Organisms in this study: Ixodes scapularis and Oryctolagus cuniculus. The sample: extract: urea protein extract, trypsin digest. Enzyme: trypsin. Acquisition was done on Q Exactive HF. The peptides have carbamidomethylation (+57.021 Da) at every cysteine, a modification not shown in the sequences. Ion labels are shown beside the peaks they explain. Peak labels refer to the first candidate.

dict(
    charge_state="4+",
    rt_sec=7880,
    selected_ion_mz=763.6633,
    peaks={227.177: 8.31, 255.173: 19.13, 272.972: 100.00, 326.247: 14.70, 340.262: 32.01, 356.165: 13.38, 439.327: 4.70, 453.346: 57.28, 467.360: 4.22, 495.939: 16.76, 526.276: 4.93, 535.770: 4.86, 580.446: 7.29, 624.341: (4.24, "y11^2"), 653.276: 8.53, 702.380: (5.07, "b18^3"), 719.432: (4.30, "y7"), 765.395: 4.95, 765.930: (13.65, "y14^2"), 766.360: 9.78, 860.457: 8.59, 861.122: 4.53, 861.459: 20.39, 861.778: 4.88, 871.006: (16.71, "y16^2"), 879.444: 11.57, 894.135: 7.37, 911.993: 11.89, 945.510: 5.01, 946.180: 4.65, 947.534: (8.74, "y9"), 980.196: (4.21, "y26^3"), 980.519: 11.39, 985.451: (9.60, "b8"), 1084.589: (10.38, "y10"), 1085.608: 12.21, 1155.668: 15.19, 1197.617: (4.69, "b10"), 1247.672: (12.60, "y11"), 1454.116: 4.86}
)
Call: LSQDQEHFLVNPLGLLYHEVTASSLLK, 90%
Molecular formula: C139H219N35O42
Backbone bonds with an ion: 9 of 26
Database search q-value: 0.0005
Stretches of unproven order: S2-F8, L9-V10, P12-L13, G14-L16, E19-V20, T21-K27